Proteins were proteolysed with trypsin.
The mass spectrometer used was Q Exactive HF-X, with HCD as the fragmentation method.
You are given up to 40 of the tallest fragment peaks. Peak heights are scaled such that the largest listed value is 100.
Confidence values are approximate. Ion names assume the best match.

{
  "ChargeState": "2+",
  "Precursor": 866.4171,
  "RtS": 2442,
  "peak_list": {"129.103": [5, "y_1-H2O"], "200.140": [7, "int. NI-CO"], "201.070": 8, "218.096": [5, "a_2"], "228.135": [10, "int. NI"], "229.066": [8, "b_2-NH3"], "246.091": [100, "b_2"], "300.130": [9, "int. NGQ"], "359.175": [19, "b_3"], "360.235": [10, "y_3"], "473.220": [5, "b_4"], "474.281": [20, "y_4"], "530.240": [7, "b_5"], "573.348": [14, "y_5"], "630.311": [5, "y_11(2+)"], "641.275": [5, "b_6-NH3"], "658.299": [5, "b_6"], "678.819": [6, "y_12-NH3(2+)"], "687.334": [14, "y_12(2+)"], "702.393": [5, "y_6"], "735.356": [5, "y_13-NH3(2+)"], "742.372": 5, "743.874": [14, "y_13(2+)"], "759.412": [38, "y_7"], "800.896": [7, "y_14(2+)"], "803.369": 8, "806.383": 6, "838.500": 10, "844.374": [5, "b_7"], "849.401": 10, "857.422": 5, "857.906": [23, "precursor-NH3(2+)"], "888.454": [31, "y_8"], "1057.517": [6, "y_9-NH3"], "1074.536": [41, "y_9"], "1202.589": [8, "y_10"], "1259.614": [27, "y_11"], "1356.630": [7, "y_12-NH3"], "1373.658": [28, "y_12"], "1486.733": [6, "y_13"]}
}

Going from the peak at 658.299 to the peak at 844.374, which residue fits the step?
Difference 186.075, in line with tryptophan (W) (residue mass 186.079).

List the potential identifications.
MNINGQWEGEVNGRK (prob. 99%)